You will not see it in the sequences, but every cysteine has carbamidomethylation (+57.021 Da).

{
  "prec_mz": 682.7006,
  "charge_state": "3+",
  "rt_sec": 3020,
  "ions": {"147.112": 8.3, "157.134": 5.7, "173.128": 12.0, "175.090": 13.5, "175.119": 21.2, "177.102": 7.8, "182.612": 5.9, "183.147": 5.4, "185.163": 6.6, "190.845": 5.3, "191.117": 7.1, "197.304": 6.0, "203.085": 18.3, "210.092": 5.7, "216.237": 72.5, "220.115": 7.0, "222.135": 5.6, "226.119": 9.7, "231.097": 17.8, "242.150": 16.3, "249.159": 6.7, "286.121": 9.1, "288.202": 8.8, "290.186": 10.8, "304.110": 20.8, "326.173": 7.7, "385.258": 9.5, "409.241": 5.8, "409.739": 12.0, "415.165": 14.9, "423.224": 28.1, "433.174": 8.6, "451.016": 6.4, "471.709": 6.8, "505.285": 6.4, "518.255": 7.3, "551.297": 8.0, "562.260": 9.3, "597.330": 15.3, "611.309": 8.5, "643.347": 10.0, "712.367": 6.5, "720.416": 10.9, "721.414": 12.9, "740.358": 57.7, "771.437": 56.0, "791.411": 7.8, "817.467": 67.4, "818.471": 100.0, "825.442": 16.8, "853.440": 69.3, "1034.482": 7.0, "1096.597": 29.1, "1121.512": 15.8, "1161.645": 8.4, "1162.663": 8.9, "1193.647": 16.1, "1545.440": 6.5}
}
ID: RVPEEELPPLDPEEIRK - 90%
Calculated monoisotopic mass: 2045.0793 Da; Precursor error: +0.3 ppm; Share of listed intensity explained: 32%; Protein: Ribonucleoprotein PTB-binding 1 (RAVER1, A0A3Q1MGH1); Protein's organism: Bos taurus; Neutral mass: 2045.080 Da; Order taken from the database: R1-E5, P9-D11, P12-R16
Fragment annotation:
ion	m/z
b7	853.440
b6	740.358
y6	771.437
y9	1096.597
internal PPLD	423.224
a7	825.442
y10	1193.647
y10++	597.330
b5	611.309
y1	147.112
internal VPE	326.173

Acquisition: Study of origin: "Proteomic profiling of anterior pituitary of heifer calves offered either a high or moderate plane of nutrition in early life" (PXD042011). Derived from Bos taurus. Frozen pituitary tissue was bead-homogenised and the protein extracted, then digested with the PreOmics iST kit. Label-free LC-MS/MS used an M-Class UPLC coupled to a Q Exactive HF-X in random order. Proteins were quantified with MaxQuant. Conditions of this sample: material: anterior pituitary; time: 21 weeks of age. The peptides result from digestion with trypsin. The method of fragmentation was HCD.